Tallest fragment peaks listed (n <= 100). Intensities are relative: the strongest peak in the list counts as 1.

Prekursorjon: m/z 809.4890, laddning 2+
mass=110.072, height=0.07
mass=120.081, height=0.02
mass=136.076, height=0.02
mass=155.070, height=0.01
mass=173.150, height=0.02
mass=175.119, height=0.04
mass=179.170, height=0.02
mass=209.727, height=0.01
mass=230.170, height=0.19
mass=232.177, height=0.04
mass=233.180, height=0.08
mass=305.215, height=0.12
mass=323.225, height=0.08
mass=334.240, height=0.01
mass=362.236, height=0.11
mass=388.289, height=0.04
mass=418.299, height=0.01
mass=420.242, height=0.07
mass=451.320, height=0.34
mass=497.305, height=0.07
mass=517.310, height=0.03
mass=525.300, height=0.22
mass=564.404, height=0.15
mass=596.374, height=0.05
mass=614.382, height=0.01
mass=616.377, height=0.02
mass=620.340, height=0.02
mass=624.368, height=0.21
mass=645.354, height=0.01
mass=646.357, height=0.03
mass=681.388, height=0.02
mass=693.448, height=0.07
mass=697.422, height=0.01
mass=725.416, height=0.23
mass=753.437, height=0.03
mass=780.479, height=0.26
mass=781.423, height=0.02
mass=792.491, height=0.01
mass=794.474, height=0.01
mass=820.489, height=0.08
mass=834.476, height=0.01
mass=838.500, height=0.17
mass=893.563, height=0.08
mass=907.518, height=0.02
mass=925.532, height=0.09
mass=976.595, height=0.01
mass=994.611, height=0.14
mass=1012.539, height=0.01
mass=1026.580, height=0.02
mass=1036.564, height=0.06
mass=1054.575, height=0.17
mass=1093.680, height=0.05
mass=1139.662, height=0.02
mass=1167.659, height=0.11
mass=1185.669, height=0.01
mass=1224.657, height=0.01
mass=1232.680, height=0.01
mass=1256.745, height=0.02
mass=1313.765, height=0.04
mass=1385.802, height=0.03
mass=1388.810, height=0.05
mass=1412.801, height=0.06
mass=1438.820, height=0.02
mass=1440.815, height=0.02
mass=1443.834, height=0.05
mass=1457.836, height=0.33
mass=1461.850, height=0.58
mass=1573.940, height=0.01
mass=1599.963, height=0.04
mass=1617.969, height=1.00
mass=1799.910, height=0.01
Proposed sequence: (tmtpro)-GYVTISEIK(tmtpro) (0.99)
Elemental formula: C62[13C]14H126N12[15N]4O21; Error: -0.0 ppm; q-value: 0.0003; Precursor neutral mass: 1616.963 Da; Order not fixed by the main ion series: none
Fragment assignments: Y immonium (136.076), cleaved tag (305.215), a1 (334.240), b1 (362.236), y1 (451.320), a2 (497.305), b2 (525.300), y2 (564.404), a3 (596.374), b3 (624.368), y3 (693.448), a4 (697.422), b4 (725.416), y4 (780.479), b5-H2O (820.489), b5 (838.500), y5 (893.563), b6-H2O (907.518), b6 (925.532), y6-H2O (976.595), y6 (994.611), a7 (1026.580), b7-H2O (1036.564), b7 (1054.575), y7 (1093.680), a8 (1139.662), b8 (1167.659), y8 (1256.745), prec (1617.969)

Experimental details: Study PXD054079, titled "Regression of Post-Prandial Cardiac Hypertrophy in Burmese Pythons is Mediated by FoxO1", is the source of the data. The sample was taken from Python bivittatus. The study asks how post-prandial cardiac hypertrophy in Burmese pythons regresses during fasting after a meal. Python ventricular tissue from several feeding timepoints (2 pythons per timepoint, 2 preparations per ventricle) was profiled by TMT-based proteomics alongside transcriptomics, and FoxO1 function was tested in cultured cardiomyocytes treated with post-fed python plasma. Experimental condition: material: heart ventricle tissue; mixed: pooled feeding timepoints (TMT multiplex). Proteins were subjected to digestion with trypsin. Recorded on Q Exactive HF-X. Note that fragments of known charge are reported as if singly charged.